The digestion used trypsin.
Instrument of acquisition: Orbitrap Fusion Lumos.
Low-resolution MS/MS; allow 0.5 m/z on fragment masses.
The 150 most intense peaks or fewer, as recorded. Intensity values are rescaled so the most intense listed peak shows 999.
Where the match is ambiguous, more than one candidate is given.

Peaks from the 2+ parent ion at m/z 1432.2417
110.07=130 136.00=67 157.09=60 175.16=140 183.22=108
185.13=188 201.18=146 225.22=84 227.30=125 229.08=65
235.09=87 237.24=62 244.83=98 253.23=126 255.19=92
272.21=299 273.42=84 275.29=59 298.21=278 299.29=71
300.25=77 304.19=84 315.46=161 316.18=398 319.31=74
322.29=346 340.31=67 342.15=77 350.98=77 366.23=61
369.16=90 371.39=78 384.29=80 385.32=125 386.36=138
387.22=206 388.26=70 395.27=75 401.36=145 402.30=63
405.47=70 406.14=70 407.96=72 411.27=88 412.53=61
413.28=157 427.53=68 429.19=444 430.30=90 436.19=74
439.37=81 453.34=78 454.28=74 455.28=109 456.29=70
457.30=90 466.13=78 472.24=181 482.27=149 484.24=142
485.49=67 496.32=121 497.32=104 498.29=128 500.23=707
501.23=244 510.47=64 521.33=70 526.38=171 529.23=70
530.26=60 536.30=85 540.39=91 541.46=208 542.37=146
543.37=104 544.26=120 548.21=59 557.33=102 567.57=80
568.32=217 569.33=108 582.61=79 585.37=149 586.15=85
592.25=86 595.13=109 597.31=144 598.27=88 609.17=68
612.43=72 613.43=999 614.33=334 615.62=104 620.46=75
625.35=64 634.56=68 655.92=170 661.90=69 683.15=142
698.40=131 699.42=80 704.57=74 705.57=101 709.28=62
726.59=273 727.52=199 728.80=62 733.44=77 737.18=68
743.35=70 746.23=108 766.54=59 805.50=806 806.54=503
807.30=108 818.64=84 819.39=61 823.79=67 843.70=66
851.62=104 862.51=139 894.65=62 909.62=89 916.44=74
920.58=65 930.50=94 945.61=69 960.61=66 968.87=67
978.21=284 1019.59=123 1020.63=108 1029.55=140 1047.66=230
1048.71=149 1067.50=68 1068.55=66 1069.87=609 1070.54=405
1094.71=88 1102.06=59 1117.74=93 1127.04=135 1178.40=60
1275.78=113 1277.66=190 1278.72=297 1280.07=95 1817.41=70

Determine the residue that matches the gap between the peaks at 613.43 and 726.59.
The step is 113.16; leucine or isoleucine (L/I) has residue mass 113.08 and matches it.

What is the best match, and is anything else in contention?
AEDIALLPSHPQWQPIFDTYGVLPR - firm, 99%

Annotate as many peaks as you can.
- imm. H, 110.07
- imm. Y, 136.00
- y1-H2O+, 157.09
- y1+, 175.16
- b2-H2O+, 183.22
- b2+, 201.18
- y2-NH3+, 255.19
- y2+, 272.21
- b3-H2O+, 298.21
- b3+, 316.18
- y3+, 385.32
- a4+, 401.36
- b4-H2O+, 411.27
- b4+, 429.19
- b4+ isotope, 430.30
- a5+, 472.24
- b5-H2O+, 482.27
- y4+, 484.24
- b5+, 500.23
- b5+ isotope, 501.23
- y5+, 541.46
- a6+, 585.37
- b6+, 613.43
- b6+ isotope, 614.33
- a7+, 698.40
- y6+, 704.57
- b7+, 726.59
- y7+, 805.50
- y7+ isotope, 806.54
- y8+, 920.58
- a10+, 1019.59
- b10-H2O+, 1029.55
- b10+, 1047.66
- b10+ isotope, 1048.71
- y9+, 1067.50
- y18++, 1069.87
- y11+, 1277.66

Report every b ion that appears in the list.
b2, b3, b4, b5, b6, b7 and b10.

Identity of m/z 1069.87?
The ion y18++ gives the peak at m/z 1069.87; it corresponds to the last 18 residues (PSHPQWQPIFDTYGVLPR), charge 2+.

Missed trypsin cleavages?
None present.

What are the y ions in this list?
y1, y2, y3, y4, y5, y6, y7, y8, y9, y11 and y18.